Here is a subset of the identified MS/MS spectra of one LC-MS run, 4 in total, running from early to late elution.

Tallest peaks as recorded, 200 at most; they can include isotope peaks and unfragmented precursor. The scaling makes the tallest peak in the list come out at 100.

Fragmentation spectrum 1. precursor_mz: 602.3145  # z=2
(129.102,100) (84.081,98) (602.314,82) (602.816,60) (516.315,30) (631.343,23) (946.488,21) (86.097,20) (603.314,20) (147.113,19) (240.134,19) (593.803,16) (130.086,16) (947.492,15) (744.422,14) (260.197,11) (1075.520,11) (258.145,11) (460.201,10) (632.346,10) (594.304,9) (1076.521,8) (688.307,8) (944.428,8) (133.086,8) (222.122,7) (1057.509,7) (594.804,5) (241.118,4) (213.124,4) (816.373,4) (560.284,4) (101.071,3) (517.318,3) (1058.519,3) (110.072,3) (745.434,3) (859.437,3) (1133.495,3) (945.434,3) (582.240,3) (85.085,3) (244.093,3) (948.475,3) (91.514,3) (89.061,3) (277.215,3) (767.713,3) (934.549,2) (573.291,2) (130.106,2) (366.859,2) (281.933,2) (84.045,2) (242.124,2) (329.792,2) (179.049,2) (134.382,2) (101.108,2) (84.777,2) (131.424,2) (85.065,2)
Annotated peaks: 147.11: y1 +K, 260.20: y2 +I, 516.32: y5 +GAQ, 631.34: y6 +N(deam), 744.42: y7 +L, 859.44: y8 +D, 946.49: y9 +S, 1075.52: y10 +E, 258.15: b2 +KE, 460.20: b4 +SD, 573.29: b5 +L, 688.31: b6 +N(deam), 816.37: b8 +GA, 944.43: b9 +Q, 1057.51: b10 +I, 129.10: y1-H2O, 130.09: y1-NH3, 240.13: b2-H2O, 241.12: b2-NH3, 101.11: a1, 593.80: prec-NH3(2+), 602.31: prec(2+), 244.09: int N(deam)GA, 84.05: imm(E-H2O), 84.08: imm(K-NH3), 86.10: imm(L/I), 101.07: imm(Q), 85.09: imm(K-NH3)+i, 130.11: y1-H2O+i, 517.32: y5+i, 594.30: prec-NH3(2+)+i, 594.80: prec-NH3(2+)+2i, 602.82: prec(2+)+i, 603.31: prec(2+)+2i, 632.35: y6+i, 945.43: b9+i, 947.49: y9+i, 1058.52: b10+i, 1076.52: y10+i
Best hit: KESDLN(deam)GAQIK (secure, 99%)
Monoisotopic mass: 1202.6143 Da
Precursor error: +0.1 ppm
Order not fixed by the main ion series: G7-A8

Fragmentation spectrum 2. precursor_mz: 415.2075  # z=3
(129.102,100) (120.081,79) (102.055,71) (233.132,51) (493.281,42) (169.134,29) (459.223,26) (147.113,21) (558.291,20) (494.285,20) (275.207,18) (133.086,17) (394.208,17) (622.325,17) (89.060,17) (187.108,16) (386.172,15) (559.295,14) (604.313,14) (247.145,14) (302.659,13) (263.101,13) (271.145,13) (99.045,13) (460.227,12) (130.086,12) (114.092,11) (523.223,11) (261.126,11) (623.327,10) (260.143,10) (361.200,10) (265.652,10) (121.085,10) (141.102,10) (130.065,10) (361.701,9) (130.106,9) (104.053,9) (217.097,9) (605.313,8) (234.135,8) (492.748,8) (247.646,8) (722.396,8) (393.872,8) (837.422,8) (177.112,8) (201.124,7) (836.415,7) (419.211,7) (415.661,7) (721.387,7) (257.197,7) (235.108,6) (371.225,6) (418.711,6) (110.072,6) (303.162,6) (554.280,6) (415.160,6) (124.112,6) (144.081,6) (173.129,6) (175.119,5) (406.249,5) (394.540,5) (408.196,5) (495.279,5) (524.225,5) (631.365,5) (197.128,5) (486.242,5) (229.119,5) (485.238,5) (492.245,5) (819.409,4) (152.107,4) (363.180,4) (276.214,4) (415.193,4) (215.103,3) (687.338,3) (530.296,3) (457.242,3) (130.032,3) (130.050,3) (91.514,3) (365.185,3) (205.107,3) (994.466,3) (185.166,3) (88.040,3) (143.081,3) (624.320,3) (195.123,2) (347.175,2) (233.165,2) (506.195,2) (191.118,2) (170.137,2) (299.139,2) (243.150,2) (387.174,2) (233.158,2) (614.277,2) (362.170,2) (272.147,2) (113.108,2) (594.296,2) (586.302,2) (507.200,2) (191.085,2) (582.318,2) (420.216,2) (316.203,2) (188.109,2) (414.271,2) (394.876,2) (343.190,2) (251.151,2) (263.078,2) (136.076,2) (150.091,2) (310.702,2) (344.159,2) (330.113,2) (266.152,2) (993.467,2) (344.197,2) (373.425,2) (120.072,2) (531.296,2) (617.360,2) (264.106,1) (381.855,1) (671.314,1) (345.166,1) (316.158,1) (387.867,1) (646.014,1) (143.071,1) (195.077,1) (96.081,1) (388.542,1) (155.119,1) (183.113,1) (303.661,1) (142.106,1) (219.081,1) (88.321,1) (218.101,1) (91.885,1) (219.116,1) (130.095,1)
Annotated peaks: 147.11: y1 +K, 275.21: y2 +K, 406.25: y3 +M, 493.28: y4 +S, 247.15: y4(2+), 622.33: y5 +E, 721.39: y6 +V, 361.20: y6(2+), 836.42: y7 +D, 418.71: y7(2+), 492.25: y8(2+) +F, 261.13: b2 +M(ox)I, 408.20: b3 +F, 523.22: b4 +D, 129.10: y1-H2O, 130.09: y1-NH3, 257.20: y2-H2O, 604.31: y5-H2O, 302.66: y5-H2O(2+), 197.13: b2-CH4SO, 344.20: b3-CH4SO, 459.22: b4-CH4SO, 558.29: b5-CH4SO, 687.34: b6-CH4SO, 233.13: a2, 393.87: prec-CH4SO(3+), 347.18: int SMK, 362.17: int FDV, 88.04: imm(D), 102.06: imm(E), 104.05: imm(M), 120.08: imm(F), 121.09: imm(F)+i, 234.14: a2+i, 247.65: y4(2+)+i, 303.16: y5-H2O(2+)+i, 303.66: y5-H2O(2+)+2i, 460.23: b4-CH4SO+i, 494.29: y4+i, 524.23: b4+i, 559.30: b5-CH4SO+i, 605.31: y5-H2O+i, 623.33: y5+i
Best hit: M(ox)IFDVESMKK (secure, 99%)
Monoisotopic mass: 1242.5988 Da
Precursor error: +1.5 ppm
Order not fixed by the main ion series: M1-I2

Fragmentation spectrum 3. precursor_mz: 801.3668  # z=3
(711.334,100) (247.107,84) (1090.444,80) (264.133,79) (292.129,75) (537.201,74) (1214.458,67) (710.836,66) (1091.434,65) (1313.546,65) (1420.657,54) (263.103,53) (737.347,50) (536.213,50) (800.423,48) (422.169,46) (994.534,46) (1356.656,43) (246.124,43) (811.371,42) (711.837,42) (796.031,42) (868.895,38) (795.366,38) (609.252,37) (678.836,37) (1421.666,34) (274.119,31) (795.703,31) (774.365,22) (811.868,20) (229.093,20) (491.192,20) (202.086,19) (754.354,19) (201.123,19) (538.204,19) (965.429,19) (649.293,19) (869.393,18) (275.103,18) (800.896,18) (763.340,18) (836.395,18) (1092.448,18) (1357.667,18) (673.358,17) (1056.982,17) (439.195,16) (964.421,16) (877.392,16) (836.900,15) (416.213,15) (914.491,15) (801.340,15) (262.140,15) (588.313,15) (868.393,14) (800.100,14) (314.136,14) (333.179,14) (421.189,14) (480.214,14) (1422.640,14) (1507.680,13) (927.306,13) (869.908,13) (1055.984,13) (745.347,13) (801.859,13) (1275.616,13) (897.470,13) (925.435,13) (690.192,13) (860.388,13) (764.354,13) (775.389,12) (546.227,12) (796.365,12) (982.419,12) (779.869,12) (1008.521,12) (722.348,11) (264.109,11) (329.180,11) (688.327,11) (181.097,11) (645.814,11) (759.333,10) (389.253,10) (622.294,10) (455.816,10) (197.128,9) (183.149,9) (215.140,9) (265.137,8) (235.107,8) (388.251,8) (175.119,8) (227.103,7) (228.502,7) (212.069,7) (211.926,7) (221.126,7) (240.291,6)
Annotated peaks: 262.14: y2 +DK, 333.18: y3 +A, 480.21: y4 +M(ox), 609.25: y5 +E, 737.35: y6 +K, 1420.66: y12, 710.84: y12(2+), 1507.68: y13 +S, 754.35: y13(2+), 811.37: y14(2+) +N, 868.39: y15(2+) +N, 1055.98: y18(2+) +FDI, 292.13: b2 +QY, 439.20: b3 +F, 982.42: b8, 416.21: y4-CH4SO, 914.49: y8-CH4SO, 1356.66: y12-CH4SO, 678.84: y12-CH4SO(2+), 722.35: y13-CH4SO(2+), 745.35: y13-H2O(2+), 836.40: y15-CH4SO(2+), 274.12: b2-H2O, 275.10: b2-NH3, 421.19: b3-H2O, 422.17: b3-NH3, 536.21: b4-H2O, 537.20: b4-NH3, 649.29: b5-H2O, 763.34: b6-H2O, 877.39: b7-H2O, 964.42: b8-H2O, 264.13: a2, 795.37: prec-H2O(3+), 229.09: int NN, 235.11: int FD-CO, 263.10: int FD, 314.14: int PSE, 265.14: a2+i, 538.20: b4-NH3+i, 711.33: y12(2+)+i, 711.84: y12(2+)+2i, 795.70: prec-H2O(3+)+i, 796.03: prec-H2O(3+)+2i, 796.37: prec-H2O(3+)+3i, 811.87: y14(2+)+i, 836.90: y15-CH4SO(2+)+i, 965.43: b8-H2O+i, 1357.67: y12-CH4SO+i, 1421.67: y12+i
Best hit: QYFDINNSPSEEQIKEM(ox)ADK (secure, 99%)
Monoisotopic mass: 2401.0744 Da
Precursor error: +1.7 ppm
Order not fixed by the main ion series: Q1-Y2, D4-I5, P9-I14, D19-K20

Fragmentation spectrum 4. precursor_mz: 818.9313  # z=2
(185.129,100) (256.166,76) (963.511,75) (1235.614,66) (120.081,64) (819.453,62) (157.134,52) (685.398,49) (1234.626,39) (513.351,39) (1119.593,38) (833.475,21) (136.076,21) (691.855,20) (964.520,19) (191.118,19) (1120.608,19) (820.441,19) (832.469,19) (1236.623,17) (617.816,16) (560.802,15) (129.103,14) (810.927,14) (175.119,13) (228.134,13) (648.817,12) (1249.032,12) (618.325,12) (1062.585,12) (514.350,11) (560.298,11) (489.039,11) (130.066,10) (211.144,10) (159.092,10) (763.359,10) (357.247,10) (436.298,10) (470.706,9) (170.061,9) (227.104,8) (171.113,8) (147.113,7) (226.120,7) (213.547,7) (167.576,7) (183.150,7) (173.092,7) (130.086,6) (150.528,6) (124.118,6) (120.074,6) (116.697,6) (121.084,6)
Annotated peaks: 147.11: y1 +K, 357.25: y3 +PL, 513.35: y4 +R, 685.40: y6 +GD, 832.47: y7 +F, 963.51: y8 +M, 1062.59: y9 +V, 1119.59: y10 +G, 560.30: y10(2+), 1234.63: y11 +N(deam), 617.82: y11(2+), 185.13: b2 +AL, 256.17: b3 +A, 129.10: y1-H2O, 130.09: y1-NH3, 157.13: a2, 183.15: int PL-CO, 211.14: int PL, 120.08: imm(F), 121.08: imm(F)+i, 514.35: y4+i, 560.80: y10(2+)+i, 964.52: y8+i
Best hit: ALAFN(deam)GVMFGDRPLK (secure, 99%)
Monoisotopic mass: 1635.8443 Da
Precursor error: +2.3 ppm
Order not fixed by the main ion series: A1-L2, G10-D11, P13-L14

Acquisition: Organism of origin: Homo sapiens. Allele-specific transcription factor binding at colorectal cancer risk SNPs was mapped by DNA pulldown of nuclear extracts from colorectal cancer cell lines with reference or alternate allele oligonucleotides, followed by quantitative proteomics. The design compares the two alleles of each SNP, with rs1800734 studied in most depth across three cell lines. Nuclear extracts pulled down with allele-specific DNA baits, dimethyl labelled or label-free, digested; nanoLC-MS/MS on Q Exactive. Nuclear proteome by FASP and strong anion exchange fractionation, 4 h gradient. Sample details: strain: COLO320. Cleaved with trypsin. The peptide ions were fragmented by HCD.